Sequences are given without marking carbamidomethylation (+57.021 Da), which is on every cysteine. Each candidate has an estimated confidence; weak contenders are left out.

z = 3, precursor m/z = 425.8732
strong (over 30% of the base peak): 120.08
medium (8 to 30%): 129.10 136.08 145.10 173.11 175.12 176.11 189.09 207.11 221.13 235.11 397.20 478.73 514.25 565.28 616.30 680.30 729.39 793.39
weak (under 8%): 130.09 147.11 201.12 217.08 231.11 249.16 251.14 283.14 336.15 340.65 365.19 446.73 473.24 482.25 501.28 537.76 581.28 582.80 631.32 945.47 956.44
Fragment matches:
175.12,y1
565.28,y4
283.14,y4^2
680.30,y5
340.65,y5^2
793.39,y6
397.20,y6^2
478.73,y7^2
514.25,y8^2
501.28,y4-CH4SO
251.14,y4-CH4SO^2
616.30,y5-CH4SO
729.39,y6-CH4SO
446.73,y7-CH4SO^2
482.25,y8-CH4SO^2
231.11,b2-H2O
221.13,a2
207.11,int(AY-CO)
235.11,int(AY)
336.15,int(TAY)
120.08,Imm-F
136.08,Imm-Y
Peptide candidates: {"FTAYLDM(ox)KDR": "almost certain"}
Modifications: oxidation on M7 | Share of listed intensity explained: 70% | Bonds covered: 6 of 9 | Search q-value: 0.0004 | Protein's organism: Xenopus laevis | Measured neutral mass: 1274.598 Da | Order taken from the database: F1-T2, M7-D9

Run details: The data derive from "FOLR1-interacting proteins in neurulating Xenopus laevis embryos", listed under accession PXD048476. organism=Xenopus laevis. The study asks how folate receptor 1 (FOLR1) acts during neural tube formation beyond its role in folate transport. FOLR1 was immunoprecipitated from lysates of neurulating Xenopus laevis embryos, and the co-precipitated proteins were identified by LC-MS/MS. Control immunoprecipitations used anti-GFP antibody or normal rabbit IgG. The proteins had been digested by trypsin. These spectra were measured on Q Exactive.